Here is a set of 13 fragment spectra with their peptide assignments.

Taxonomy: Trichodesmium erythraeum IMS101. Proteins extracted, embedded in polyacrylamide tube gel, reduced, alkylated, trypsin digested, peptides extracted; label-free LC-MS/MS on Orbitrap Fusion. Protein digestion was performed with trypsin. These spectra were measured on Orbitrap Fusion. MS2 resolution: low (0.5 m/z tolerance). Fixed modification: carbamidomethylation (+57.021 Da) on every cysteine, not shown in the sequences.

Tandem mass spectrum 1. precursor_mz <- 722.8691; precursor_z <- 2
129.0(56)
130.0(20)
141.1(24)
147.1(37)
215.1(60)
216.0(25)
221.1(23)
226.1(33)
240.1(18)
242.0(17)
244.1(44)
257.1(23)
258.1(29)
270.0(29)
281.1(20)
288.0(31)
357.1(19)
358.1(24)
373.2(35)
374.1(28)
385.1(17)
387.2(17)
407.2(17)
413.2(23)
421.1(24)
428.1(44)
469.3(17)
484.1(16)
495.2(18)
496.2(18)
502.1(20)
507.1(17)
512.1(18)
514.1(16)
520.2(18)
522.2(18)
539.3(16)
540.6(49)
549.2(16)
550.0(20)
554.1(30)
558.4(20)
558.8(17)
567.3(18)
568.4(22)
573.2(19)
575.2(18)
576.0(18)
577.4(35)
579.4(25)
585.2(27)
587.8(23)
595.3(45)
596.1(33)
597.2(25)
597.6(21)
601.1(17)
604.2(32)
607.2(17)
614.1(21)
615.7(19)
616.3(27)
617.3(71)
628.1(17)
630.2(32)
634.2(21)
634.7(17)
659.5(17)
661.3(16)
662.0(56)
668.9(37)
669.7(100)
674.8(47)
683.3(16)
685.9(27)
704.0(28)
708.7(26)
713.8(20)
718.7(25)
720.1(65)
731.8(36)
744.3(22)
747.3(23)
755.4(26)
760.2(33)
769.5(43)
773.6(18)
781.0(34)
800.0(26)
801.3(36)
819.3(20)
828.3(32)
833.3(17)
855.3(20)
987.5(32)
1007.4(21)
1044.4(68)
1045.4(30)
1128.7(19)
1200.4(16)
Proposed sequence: ASEIPQSDPLYPK (0.90)
Identified fragments: y5 617.3 | y9 1044.4 | y1-H2O 129.0 | y2 244.1 | y1 147.1 | y2-H2O 226.1 | b8 828.3 | b3 288.0 | y9 isotope 1045.4 | b3-H2O 270.0 | y10 2+ 579.4 | b2-H2O 141.1 | y7 819.3 | prec-H2O 2+ 713.8 | y4 520.2 | y3 407.2

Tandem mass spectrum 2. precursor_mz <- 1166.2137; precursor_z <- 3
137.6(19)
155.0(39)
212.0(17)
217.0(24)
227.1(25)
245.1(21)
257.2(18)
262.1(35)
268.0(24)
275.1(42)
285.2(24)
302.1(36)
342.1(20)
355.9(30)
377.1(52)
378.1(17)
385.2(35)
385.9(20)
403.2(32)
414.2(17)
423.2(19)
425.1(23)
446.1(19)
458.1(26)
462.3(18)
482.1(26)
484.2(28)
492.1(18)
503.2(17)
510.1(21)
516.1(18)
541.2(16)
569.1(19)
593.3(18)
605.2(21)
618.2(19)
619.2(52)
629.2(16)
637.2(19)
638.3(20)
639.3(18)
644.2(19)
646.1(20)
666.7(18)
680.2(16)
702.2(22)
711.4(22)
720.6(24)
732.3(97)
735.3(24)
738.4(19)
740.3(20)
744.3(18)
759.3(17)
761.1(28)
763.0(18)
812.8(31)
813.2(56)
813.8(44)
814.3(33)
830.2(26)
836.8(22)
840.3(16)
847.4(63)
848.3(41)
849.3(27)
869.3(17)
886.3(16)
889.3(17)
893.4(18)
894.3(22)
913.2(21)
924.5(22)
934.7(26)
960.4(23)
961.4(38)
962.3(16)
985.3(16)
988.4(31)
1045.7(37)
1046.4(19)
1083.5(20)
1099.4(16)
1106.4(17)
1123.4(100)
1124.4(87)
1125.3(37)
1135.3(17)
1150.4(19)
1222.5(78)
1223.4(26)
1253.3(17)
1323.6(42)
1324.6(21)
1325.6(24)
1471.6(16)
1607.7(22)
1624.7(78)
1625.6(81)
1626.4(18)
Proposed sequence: FNDINGNNVM[Oxidation]DPEEPGLPGFTVYLDLNDDKK (0.99)
Identified fragments: y9 1123.4 | y6 732.3 | y9 isotope 1124.4 | y14 isotope 1625.6 | y10 1222.5 | y14 1624.7 | y7 847.4 | y5 619.2 | b3 377.1 | y2 275.1 | y11 1323.6 | y7 isotope 848.3 | b2 262.1 | y14 2+ 812.8 | b9 988.4 | y7-NH3 830.2 | y10 isotope 1223.4 | b24 2+ 1325.6 | y8 960.4 | y14-NH3 1607.7 | y11 isotope 1324.6 | b6-NH3 644.2 | b8 889.3 | y15 2+ 869.3 | b10 1135.3 | b3 isotope 378.1 | b18 2+ 985.3

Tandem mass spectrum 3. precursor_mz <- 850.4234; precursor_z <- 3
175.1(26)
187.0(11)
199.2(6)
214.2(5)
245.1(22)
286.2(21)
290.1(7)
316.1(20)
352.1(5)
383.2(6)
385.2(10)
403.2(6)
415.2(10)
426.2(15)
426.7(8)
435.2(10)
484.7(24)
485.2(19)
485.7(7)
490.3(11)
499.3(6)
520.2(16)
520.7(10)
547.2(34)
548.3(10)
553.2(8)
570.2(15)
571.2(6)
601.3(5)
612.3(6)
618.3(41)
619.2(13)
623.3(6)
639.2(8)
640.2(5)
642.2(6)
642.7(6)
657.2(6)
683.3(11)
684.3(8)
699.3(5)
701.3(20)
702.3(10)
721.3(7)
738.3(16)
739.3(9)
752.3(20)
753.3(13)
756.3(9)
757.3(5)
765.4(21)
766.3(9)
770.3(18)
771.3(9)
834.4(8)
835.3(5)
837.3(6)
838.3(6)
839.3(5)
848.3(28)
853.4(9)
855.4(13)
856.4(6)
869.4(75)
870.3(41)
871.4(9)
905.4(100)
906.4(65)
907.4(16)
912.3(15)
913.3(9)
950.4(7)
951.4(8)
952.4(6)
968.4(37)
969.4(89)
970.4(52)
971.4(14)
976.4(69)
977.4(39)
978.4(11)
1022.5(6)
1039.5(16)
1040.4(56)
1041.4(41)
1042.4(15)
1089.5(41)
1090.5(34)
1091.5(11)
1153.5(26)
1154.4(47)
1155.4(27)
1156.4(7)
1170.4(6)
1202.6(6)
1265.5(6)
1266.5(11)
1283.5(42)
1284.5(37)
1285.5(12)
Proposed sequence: IPTADNASVVADEILAGFM[Oxidation]AGSIDR (0.99)
Identified fragments: y9 969.4 | b9 869.4 | y10 1040.4 | y9 isotope 970.4 | b12 1154.4 | b13 1283.5 | y10 isotope 1041.4 | y6 618.3 | b9 isotope 870.3 | b13 isotope 1284.5 | b10 968.4 | y5 547.2 | b12 isotope 1155.4 | y11 1153.5 | y1 175.1 | y7 765.4 | b8-H2O 752.3 | y9 2+ or b10 2+ 485.2 | b8 770.3 | b11 1039.5 | y8 912.3 | y6 isotope 619.2 | y4 490.3 | b7 683.3 | y12 or b13-NH3 1266.5 | y10 2+ or b11 2+ 520.7 | y5 isotope 548.3 | y14 2+ 756.3 | y7 isotope 766.3 | b8 isotope 771.3 | y8 isotope 913.3 | y9-H2O or b10-NH3 951.4 | y2 290.1 | b10-H2O 950.4 | b4 383.2 | b13 2+ 642.2 | b6 612.3 | y3 403.2 | y6-NH3 601.3

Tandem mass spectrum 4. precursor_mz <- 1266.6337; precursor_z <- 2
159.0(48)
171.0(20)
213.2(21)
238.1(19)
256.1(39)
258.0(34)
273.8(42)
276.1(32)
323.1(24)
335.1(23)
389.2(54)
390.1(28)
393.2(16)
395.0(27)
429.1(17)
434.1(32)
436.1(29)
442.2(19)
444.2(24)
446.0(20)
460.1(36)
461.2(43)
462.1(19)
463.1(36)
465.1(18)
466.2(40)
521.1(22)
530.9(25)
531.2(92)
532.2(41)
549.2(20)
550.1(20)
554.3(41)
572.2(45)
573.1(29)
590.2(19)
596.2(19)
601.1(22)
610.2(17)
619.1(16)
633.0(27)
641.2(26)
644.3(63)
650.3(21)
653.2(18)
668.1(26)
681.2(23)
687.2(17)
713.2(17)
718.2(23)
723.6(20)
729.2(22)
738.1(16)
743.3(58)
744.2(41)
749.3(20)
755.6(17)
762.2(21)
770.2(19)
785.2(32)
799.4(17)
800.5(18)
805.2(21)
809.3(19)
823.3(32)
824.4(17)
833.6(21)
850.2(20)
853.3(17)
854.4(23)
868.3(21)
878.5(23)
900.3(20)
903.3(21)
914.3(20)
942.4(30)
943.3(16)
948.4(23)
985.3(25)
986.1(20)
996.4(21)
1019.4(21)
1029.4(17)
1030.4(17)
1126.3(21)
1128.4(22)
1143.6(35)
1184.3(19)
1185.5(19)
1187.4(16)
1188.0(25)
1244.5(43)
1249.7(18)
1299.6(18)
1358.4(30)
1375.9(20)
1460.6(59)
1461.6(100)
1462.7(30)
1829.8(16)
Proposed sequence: TSSWQNGPTISETNSAQVLAALEK (0.99)
Identified fragments: y5 531.2 | y6 644.3 | y14 1460.6 | y7 743.3 | y3 389.2 | W immonium 159.0 | b5-H2O 572.2 | y12 1244.5 | y5 isotope 532.2 | y4 460.1 | y11 1143.6 | b3-H2O 258.0 | y2 or b3 276.1 | a4 434.1 | y9 942.4 | b4-H2O 444.2 | y8-NH3 854.4 | b2-H2O 171.0 | b5 590.2 | y4-H2O 442.2 | b4 462.1 | y10 1029.4 | b6-NH3 687.2 | y9 isotope 943.3

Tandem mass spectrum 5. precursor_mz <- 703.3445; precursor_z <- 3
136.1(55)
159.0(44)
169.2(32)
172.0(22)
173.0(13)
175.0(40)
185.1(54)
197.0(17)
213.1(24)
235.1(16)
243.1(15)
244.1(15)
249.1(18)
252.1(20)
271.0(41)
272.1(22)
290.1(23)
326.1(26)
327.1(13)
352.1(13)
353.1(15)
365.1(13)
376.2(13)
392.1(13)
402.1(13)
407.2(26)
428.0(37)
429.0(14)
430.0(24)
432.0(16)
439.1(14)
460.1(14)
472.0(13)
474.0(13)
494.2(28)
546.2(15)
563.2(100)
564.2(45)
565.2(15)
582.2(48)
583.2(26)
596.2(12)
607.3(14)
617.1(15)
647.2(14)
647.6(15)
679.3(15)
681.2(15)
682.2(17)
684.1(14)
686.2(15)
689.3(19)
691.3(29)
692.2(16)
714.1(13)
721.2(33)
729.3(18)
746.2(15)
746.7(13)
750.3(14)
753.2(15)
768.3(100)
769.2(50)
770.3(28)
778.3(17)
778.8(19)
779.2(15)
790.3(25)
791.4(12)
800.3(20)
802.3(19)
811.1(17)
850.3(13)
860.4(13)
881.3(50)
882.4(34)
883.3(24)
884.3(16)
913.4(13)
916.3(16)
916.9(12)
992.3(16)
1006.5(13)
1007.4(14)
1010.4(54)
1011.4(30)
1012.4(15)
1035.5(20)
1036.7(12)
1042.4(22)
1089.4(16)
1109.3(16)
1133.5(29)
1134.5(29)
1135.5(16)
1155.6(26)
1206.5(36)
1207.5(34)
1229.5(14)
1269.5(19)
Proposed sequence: LVYLDFGM[Oxidation]M[Oxidation]SEVKPYQR (0.90)
Identified fragments: y4 563.2 | Y immonium 136.1 | a2 185.1 | y4 isotope 564.2 | y1 175.0 | y5 691.3 | y6 or b7-H2O 790.3 | b2 213.1 | y5 isotope 692.2 | y4-NH3 546.2 | y11 2+ 679.3 | y8 1006.5 | b3 376.2

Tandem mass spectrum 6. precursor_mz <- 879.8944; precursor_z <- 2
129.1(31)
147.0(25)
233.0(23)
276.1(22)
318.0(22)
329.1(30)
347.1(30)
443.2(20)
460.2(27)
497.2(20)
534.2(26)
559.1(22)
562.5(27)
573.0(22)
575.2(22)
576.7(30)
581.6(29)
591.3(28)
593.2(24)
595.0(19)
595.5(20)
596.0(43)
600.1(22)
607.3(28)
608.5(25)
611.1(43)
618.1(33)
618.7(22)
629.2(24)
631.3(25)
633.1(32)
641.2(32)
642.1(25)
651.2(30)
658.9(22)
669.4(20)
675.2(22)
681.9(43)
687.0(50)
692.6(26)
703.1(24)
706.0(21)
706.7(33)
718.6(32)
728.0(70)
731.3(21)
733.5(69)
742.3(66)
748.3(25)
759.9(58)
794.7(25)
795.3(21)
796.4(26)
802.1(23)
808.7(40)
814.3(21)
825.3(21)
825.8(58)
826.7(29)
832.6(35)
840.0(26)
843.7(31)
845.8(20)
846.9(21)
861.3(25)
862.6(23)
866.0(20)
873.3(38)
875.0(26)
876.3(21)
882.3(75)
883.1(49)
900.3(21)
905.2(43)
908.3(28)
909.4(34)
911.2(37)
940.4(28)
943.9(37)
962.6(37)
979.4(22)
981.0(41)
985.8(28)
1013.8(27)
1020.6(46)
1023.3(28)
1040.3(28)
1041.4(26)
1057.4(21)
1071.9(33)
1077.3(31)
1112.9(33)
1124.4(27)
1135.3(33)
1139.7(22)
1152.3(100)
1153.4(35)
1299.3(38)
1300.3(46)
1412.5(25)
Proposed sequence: DQSREEYDEFLAEK (0.99)
Identified fragments: b9 1152.3 | b10 1299.3 | b9 isotope 1153.4 | y1-H2O 129.1 | y3 347.1 | y5 607.3 | b8 1023.3 | b7 908.3 | y4 460.2 | y1 147.0 | b11 1412.5 | y2 276.1 | y4-NH3 443.2

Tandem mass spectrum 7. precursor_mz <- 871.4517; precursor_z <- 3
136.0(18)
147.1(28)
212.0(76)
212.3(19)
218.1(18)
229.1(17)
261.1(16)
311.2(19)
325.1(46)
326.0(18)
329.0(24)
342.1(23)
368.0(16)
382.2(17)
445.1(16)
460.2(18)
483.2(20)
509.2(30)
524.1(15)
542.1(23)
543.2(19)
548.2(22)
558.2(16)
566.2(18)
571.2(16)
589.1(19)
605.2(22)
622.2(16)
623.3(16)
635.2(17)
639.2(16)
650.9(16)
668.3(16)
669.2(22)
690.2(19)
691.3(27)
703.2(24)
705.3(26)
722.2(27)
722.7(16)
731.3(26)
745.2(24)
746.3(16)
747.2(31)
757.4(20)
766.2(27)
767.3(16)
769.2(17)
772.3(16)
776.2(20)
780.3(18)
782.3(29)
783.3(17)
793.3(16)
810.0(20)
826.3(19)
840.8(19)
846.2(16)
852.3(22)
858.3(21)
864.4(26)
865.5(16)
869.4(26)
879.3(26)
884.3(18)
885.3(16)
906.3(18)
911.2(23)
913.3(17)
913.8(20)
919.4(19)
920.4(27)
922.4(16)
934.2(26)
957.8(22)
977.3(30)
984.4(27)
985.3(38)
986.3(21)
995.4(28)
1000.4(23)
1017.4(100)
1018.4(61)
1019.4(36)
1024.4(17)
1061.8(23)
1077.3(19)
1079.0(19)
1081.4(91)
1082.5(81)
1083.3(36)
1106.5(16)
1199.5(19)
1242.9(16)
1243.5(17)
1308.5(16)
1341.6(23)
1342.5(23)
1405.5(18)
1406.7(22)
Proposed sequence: VAGTVDGYFLALPNLPNTFM[Oxidation]ASVAK (0.90)
Identified fragments: y10 1081.4 | y1 147.1 | y9 984.4 | b4 329.0 | b8-H2O 745.2 | y13 2+ 703.2 | y8-H2O or y16 2+ 852.3 | y6-NH3 605.2 | y2 218.1 | y13 1405.5 | Y immonium 136.0 | y7 769.2 | b18 2+ 922.4 | y6 622.2 | y12 1308.5

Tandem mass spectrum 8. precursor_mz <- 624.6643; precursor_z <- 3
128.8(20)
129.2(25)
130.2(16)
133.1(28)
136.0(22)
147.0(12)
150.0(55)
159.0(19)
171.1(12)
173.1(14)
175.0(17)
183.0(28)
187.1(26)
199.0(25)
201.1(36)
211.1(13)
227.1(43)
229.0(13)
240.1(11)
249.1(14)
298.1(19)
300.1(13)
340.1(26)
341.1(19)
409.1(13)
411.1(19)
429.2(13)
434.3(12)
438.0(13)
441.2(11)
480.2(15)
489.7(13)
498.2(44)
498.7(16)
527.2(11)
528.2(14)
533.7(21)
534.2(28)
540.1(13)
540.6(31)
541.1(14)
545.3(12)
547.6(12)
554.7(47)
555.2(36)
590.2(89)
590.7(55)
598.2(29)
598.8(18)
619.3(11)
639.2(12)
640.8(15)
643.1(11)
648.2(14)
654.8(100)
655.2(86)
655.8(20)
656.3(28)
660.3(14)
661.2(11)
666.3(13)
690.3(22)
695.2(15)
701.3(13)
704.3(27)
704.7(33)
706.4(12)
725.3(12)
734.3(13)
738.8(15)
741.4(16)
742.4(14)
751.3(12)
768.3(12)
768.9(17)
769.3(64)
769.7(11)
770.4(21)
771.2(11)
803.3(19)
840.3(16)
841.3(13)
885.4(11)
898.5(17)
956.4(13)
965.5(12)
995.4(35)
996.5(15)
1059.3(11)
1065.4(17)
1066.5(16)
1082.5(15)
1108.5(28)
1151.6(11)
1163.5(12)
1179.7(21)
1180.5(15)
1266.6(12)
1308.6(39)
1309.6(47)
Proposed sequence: KLREEIPEIAEVESVM (0.99)
Identified fragments: b11 2+ 654.8 | b10 2+ 590.2 | b6 769.3 | y1 150.0 | b9 2+ 554.7 | b8 2+ 498.2 | b11 1308.6 | b8 995.4 | b12 2+ 704.7 | b9 1108.5 | b13 2+ 768.9 | a6 741.4 | b8 isotope 996.5 | y2 249.1 | b5-NH3 639.2 | b6-H2O 751.3 | b4 527.2

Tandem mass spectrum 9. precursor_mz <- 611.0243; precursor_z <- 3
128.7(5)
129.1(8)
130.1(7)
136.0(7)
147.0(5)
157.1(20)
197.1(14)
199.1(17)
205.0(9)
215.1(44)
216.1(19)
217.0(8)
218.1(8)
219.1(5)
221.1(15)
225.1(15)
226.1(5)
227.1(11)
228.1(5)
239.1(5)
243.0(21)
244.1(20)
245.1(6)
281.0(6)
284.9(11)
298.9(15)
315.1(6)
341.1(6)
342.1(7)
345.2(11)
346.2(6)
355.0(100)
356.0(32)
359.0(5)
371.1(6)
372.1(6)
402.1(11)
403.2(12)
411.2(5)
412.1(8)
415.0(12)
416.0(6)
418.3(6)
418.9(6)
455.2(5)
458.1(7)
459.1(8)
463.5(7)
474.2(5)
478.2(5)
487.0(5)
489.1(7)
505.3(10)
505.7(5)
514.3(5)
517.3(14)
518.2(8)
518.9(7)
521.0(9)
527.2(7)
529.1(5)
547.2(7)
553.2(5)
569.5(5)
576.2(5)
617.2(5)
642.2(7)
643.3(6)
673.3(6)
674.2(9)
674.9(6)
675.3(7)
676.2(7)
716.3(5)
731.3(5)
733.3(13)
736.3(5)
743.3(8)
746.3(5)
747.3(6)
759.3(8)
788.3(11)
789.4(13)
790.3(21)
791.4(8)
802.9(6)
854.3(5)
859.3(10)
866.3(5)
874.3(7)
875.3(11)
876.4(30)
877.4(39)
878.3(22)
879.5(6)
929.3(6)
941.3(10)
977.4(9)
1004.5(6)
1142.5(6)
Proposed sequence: LLINVHHSALPYKPTK (0.85)
Identified fragments: a2 199.1 | y6 733.3 | b2 227.1 | y3 345.2 | y15 2+ 859.3 | y8 2+ 459.1 | Y immonium 136.0 | y14 2+ 802.9 | y9 1004.5 | y4-H2O 455.2 | y13 2+ 746.3 | b5 553.2 | y1 147.0

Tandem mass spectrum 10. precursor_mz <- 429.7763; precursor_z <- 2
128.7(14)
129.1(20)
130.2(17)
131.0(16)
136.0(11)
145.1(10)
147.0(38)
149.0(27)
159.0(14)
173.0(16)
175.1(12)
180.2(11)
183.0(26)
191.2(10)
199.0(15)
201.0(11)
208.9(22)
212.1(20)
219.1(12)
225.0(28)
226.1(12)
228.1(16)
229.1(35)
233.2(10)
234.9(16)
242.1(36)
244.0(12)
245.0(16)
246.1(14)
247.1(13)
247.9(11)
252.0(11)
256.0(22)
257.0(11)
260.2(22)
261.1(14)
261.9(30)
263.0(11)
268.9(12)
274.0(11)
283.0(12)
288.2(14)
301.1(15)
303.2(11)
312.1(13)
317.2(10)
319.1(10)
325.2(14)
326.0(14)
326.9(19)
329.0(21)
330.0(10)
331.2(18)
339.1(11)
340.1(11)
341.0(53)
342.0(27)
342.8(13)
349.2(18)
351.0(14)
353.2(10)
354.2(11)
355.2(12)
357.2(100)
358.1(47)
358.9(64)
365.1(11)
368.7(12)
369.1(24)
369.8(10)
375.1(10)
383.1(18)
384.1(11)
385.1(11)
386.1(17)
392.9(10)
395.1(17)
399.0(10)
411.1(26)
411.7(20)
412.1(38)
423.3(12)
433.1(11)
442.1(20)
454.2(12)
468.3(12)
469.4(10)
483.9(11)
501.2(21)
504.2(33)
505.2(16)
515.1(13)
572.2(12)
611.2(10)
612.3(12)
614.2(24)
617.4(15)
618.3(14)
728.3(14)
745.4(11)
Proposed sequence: IQIFPLK (0.99)
Identified fragments: y3 357.2 | y1 147.0 | b2 242.1 | y4 504.2 | b2-NH3 225.0 | b3 355.2 | y6 745.4

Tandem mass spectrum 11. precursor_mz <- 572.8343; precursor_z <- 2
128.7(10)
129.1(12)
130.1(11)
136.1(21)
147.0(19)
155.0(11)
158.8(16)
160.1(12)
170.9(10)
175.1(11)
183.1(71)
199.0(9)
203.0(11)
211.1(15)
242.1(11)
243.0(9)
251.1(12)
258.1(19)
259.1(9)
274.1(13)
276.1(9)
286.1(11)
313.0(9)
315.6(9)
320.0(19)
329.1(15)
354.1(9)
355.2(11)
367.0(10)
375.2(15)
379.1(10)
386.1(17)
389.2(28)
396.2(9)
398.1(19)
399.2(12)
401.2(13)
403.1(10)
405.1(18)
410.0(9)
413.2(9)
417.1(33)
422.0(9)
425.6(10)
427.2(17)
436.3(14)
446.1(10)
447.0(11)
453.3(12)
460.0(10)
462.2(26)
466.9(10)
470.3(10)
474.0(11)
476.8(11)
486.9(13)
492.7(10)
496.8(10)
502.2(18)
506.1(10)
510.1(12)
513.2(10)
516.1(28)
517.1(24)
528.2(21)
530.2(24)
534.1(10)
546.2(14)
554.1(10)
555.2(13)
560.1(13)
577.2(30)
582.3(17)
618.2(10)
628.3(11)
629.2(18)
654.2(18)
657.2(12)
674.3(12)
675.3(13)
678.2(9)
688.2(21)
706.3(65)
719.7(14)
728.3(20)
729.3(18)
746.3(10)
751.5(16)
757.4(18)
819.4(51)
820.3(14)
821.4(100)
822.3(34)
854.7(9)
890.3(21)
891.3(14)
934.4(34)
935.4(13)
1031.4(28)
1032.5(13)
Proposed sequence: LPIFGDILEK (0.99)
Identified fragments: y7 821.4 | a2 183.1 | y7 isotope 822.3 | y8 934.4 | y3 389.2 | y9 1031.4 | b5 528.2 | y2-H2O 258.1 | y1 147.0 | y4 502.2 | b2 211.1 | y9 isotope 1032.5 | y8 isotope 935.4 | b4-H2O 453.3 | y6 674.3 | y2 276.1

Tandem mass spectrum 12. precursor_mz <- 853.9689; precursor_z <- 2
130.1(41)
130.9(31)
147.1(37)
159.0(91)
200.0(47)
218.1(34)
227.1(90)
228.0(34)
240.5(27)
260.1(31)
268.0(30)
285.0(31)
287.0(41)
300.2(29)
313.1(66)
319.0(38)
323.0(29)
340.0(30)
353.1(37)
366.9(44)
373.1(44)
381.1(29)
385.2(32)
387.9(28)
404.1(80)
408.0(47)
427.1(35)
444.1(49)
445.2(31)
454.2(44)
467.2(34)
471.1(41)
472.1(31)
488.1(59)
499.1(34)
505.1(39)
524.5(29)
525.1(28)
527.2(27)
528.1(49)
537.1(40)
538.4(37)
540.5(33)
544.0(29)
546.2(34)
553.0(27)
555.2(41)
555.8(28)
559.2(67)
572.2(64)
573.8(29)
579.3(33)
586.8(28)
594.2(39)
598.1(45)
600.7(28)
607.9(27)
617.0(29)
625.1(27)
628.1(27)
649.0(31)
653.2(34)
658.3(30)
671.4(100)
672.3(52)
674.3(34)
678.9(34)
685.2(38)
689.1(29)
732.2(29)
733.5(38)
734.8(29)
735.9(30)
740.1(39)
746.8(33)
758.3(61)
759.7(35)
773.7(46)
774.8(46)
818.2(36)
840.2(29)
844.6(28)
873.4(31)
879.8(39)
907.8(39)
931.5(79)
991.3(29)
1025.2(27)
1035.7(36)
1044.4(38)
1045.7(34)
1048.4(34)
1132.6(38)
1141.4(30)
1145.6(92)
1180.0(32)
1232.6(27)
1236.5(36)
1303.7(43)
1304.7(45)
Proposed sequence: WGCGTTLFLVQALLK (0.99)
Identified fragments: y6 671.4 | y10 1145.6 | b3 404.1 | y8 931.5 | y5 572.2 | y6 isotope 672.3 | y4 444.1 | y3 373.1 | y12 1303.7 | y9 1044.4 | y1 147.1 | y2 260.1 | b5-H2O 544.0 | y13 2+ 732.2 | y10 2+ 573.8 | prec-H2O 2+ 844.6

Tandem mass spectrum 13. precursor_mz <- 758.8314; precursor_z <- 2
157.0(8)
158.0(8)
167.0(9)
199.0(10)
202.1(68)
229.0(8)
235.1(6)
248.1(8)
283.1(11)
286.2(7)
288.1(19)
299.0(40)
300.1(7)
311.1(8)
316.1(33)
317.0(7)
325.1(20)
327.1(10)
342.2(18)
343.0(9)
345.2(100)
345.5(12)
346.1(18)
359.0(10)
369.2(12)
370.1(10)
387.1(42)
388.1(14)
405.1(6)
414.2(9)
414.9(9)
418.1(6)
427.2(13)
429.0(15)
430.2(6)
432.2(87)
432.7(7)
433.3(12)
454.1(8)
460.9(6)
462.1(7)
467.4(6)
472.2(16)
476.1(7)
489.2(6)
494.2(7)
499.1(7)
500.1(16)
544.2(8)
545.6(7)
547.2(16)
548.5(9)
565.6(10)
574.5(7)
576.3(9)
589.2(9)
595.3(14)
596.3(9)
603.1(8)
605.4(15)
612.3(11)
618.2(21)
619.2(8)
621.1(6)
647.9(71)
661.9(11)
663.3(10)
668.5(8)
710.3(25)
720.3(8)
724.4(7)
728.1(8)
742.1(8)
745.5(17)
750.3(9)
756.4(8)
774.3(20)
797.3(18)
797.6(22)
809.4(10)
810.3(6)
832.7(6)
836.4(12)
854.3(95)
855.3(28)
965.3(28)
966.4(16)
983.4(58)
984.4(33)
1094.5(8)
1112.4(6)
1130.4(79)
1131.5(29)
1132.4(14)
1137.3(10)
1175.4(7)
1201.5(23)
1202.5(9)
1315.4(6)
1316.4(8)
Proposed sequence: SNNAFEGSYDSPTK (0.99)
Identified fragments: y3 345.2 | y8 854.3 | y4 432.2 | y10 1130.4 | b2 202.1 | y9 983.4 | b4 387.1 | b3-NH3 299.0 | b3 316.1 | y9 isotope 984.4 | y10 isotope 1131.5 | y9-H2O 965.3 | y8 isotope 855.3 | y6 710.3 | y11 1201.5 | a3 288.1 | y7 797.3 | y5 547.2 | b4 isotope 388.1 | y8-H2O 836.4 | a4 359.0 | b6 663.3 | y11 isotope 1202.5 | y4-H2O 414.2 | y2 248.1 | b7 720.3 | y10-H2O 1112.4